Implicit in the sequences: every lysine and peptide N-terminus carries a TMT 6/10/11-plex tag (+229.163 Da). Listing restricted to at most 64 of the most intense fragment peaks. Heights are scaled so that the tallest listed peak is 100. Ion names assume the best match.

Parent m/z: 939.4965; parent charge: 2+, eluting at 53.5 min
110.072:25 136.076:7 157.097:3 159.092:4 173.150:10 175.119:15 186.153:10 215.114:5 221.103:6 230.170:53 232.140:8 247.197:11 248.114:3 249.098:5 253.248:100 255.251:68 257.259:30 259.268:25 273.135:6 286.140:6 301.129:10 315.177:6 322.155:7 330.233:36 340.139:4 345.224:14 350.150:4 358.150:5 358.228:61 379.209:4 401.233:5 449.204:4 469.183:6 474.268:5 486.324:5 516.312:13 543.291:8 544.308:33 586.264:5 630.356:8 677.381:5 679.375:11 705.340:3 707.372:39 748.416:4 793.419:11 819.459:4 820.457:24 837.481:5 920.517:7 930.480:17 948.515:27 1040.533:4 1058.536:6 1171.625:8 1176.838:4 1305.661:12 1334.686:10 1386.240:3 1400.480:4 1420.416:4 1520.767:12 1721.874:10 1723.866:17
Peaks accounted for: immonium H at 110.072, immonium Y at 136.076, internal-GV at 157.097, immonium W at 159.092, y1 at 175.119, y2-NH3 at 215.114, cleaved tag at 230.170, y2 at 232.140, internal-HY-CO at 273.135, internal-GVE at 286.140, internal-HY at 301.129, internal-WY-CO at 322.155, a1 at 330.233, y3 at 345.224, internal-WY at 350.150, internal-HYG at 358.150, b1 at 358.228, internal-LQH at 379.209, internal-YGVE at 449.204, y4 at 474.268, a2 at 516.312, b6^2 at 543.291, b2 at 544.308, y6 at 630.356, a3 at 679.375, b3 at 707.372, y7 at 793.419, b4 at 820.457, a5 at 920.517, y8 at 930.480, b5 at 948.515, y9-H2O at 1040.533, y9 at 1058.536, y10 at 1171.625, b8 at 1305.661, y11 at 1334.686, y12 at 1520.767
Putative peptide: QWYLQHYGVEIGR (0.99)
Modified residues: only the fixed ones
Bond coverage: 12 of 12
Order not fixed by the main ion series: none

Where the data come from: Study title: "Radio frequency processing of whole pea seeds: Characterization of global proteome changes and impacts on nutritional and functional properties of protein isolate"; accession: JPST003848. The sample was obtained from Lathyrus oleraceus subsp. oleraceus. The sample: material: seed protein isolate. Peptides were produced with trypsin as the protease. The mass spectrometer used for acquisition was Q Exactive.